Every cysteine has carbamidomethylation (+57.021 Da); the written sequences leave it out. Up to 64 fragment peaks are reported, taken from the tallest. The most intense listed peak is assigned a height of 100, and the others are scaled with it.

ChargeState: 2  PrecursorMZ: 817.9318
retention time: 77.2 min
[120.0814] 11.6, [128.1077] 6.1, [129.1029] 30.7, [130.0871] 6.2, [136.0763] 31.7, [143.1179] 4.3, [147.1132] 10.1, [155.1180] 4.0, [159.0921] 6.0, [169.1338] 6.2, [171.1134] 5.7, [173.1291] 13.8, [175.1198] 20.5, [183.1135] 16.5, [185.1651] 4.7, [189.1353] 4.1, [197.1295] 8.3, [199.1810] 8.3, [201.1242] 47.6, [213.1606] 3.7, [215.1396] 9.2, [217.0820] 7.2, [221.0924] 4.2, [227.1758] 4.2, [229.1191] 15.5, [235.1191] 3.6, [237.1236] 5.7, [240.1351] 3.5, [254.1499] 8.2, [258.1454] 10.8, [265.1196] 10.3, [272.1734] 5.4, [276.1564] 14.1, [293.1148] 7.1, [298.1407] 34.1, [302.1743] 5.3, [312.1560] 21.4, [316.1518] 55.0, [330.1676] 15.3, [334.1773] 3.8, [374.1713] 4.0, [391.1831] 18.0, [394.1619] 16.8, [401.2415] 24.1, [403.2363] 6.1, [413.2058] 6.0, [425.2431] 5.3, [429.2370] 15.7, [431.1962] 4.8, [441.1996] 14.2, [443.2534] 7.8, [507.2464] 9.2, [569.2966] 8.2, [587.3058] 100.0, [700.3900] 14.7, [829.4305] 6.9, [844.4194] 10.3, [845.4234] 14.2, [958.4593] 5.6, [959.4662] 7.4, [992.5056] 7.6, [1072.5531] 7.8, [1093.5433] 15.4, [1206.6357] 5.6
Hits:
1) VTDIITYEIPVDEK (confidence 0.99)
Modifications: none; Theoretical neutral mass: 1633.8451 Da; Mass error: +2.4 ppm; Explained intensity: 79%; Backbone bonds with an ion: 11 of 13; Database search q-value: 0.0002; Precursor neutral mass: 1633.849 Da; Residues whose order the peaks leave open: V1-T2, P10-V11
Peak labels: 147.1132 (y1), 276.1564 (y2), 391.1831 (y3), 587.3058 (y5), 700.3900 (y6), 829.4305 (y7), 992.5056 (y8), 1093.5433 (y9), 1206.6357 (y10), 201.1242 (b2), 316.1518 (b3), 429.2370 (b4), 129.1029 (y1-H2O), 130.0871 (y1-NH3), 258.1454 (y2-H2O), 569.2966 (y5-H2O), 183.1135 (b2-H2O), 298.1407 (b3-H2O), 173.1291 (a2), 401.2415 (a4), 169.1338 (PV-CO internal), 197.1295 (PV internal), 199.1810 (II-CO internal), 215.1396 (IT internal), 217.0820 (TD internal), 227.1758 (II internal), 229.1191 (DI internal), 237.1236 (TY-CO internal), 265.1196 (TY internal), 293.1148 (YE internal), 312.1560 (PVD internal), 330.1676 (TDI internal), 394.1619 (TYE internal), 425.2431 (IPVD internal), 441.1996 (PVDE internal), 443.2534 (TDII internal), 507.2464 (ITYE internal), 136.0763 (imm(Y))

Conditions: The study covers Candidatus Kuenenia stuttgartensis and Candidatus Brocadia sapporoensis. The sample: material: enrichment culture biomass. The enzyme used for digestion was trypsin. The fragmentation method was HCD, and the measurements were made on Q Exactive.